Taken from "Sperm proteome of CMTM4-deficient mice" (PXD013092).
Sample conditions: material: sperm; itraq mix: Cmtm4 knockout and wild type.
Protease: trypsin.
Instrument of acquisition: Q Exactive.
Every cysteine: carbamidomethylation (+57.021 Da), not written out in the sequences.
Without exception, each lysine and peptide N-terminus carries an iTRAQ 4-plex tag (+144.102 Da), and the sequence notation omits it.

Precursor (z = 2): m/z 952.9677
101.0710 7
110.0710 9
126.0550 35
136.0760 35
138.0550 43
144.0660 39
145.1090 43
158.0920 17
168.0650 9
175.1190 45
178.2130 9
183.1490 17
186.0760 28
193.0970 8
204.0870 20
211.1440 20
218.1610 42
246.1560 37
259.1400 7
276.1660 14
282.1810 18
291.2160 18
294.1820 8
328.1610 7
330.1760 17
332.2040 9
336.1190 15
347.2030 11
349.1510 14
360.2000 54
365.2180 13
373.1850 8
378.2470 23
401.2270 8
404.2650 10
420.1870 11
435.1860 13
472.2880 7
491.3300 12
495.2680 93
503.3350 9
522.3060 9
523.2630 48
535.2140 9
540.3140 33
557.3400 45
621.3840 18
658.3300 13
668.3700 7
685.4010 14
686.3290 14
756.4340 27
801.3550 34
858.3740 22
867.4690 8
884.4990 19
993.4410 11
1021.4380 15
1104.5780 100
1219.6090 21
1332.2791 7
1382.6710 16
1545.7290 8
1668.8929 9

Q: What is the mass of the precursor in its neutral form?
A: 1903.921 Da, the result of (m/z minus 1.00728) times 2.

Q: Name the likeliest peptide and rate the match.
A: TNYYDGYQAQPLATR (confident)

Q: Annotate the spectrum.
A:
175.12: y1+
276.17: y2+
347.20: y3+
557.34: y5+
685.40: y6+
756.43: y7+
884.50: y8+
1104.58: y10+
1219.61: y11+
1382.67: y12+
1545.73: y13+
246.16: b1+
360.20: b2+
523.26: b3+
686.33: b4+
801.36: b5+
858.37: b6+
1021.44: b7+
158.09: y1-NH3+
259.14: y2-NH3+
330.18: y3-NH3+
540.31: y5-NH3+
668.37: y6-NH3+
867.47: y8-NH3+
218.16: a1+
332.20: a2+
495.27: a3+
658.33: a4+
993.44: a7+
183.15: internal-PL-CO
211.14: internal-PL
282.18: internal-PLA
328.16: internal-QAQ
336.12: internal-YDG
349.15: internal-GYQ
420.19: internal-GYQA
101.07: immonium Q
136.08: immonium Y
145.11: whole tag

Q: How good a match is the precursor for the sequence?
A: Using the theoretical m/z of 952.9666, one obtains an error of +1.2 ppm.